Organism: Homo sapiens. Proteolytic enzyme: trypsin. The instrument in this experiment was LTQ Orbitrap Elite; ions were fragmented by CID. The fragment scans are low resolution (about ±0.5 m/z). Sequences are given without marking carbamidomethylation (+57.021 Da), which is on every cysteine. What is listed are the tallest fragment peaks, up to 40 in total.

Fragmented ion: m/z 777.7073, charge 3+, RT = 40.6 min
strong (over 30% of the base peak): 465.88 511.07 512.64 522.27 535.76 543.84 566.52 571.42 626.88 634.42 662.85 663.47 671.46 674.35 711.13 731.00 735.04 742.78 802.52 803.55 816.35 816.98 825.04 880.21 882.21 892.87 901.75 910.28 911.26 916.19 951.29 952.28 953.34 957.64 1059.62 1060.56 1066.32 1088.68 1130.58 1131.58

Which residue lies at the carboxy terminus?
Lysine [K].

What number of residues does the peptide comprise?
20 residues long.

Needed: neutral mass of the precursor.
Applying (m/z − 1.00728) × 3 yields 2330.100 Da.

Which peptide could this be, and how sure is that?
{"EATEAAKCNLLAEKQYGFCK": "99%"}

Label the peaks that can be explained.
511.07 = y_4 or b_14^3; 674.35 = y_5; 802.52 = y_6; 803.55 = y_6 iso1; 816.35 = y_13^2; 880.21 = y_14^2; 951.29 = y_16^2; 1059.62 = y_8; 1060.56 = y_8 iso1; 1066.32 = y_18^2; 1088.68 = b_10; 1130.58 = y_9; 1131.58 = y_9 iso1

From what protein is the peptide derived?
Alpha-2-HS-glycoprotein (AHSG, P02765), residues 212 to 231.

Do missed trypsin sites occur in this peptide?
Number missed: 2, directly after K7 and K14.

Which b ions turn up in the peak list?
b10.

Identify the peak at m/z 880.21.
m/z 880.21 is labelled y_14^2, which refers to the last 14 residues (KCNLLAEKQYGFCK), charge 2+.